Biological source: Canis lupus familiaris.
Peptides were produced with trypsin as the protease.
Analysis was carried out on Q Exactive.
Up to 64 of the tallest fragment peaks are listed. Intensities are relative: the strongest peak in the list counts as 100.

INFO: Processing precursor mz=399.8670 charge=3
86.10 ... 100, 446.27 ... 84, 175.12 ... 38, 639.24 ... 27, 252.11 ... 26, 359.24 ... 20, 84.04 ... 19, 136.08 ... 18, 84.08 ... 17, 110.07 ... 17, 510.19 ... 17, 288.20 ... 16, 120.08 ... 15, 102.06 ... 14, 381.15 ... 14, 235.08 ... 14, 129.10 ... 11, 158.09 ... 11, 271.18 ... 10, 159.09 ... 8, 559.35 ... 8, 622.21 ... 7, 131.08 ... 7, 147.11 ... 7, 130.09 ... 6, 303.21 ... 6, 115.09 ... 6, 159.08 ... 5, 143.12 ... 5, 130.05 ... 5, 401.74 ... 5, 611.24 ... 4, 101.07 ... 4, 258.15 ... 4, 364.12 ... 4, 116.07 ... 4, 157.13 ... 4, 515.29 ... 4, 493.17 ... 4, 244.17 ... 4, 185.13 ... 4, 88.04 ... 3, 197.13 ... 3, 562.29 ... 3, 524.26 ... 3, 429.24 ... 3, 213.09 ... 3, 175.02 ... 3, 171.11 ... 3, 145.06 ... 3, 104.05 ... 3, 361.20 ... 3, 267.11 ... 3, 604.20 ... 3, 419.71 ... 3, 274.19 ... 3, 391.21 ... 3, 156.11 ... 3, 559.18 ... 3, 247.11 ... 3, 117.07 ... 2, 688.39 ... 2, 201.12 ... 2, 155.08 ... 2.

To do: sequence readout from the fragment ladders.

Converting the precursor at m/z 399.8670 (3+) to neutral mass gives 1196.579 Da.

y series, reading in from the C-terminus, initial value water plus a proton (19.018):
y1 175.12: +156.10 = R
y2 288.20: +113.08 = L/I
y3 359.24: +71.04 = A
y4 446.27: +87.03 = S
y5 559.35: +113.08 = L/I
y6 688.39: +129.04 = E
Whole peptide (MH+) minus the last y ion: 509.20 = residues left unassigned

b fragments, read from the N-terminus, starting with one proton (1.007):
b2 252.11: +251.10 = tentatively H + N, order unknown
b3 381.15: +129.04 = E
b4 510.19: +129.04 = E
b5 639.24: +129.05 = E

From these steps alone: [251.10 Da]EEELSALR. Each L may be isoleucine.

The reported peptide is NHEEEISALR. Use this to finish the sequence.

The gap of 251.10 is NH, calculated 251.102.
The whole peptide comes to 1196.579 Da, against 1196.579 measured.

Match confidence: 99%
Ions assigned: 86.10 Imm-L/I; 446.27 y4; 175.12 y1; 639.24 b5; 252.11 b2; 359.24 y3; 84.04 Imm-E-H2O; 110.07 Imm-H; 510.19 b4; 288.20 y2; 102.06 Imm-E; 381.15 b3; 235.08 b2-NH3; 158.09 y1-NH3; 271.18 y2-NH3; 559.35 y5; 622.21 b5-NH3; 131.08 int(SA-CO); 159.08 int(SA); 611.24 a5; 364.12 b3-NH3; 157.13 int(AL-CO); 493.17 b4-NH3; 185.13 int(AL); 429.24 y4-NH3; 267.11 int(HE); 688.39 y6; 201.12 int(IS)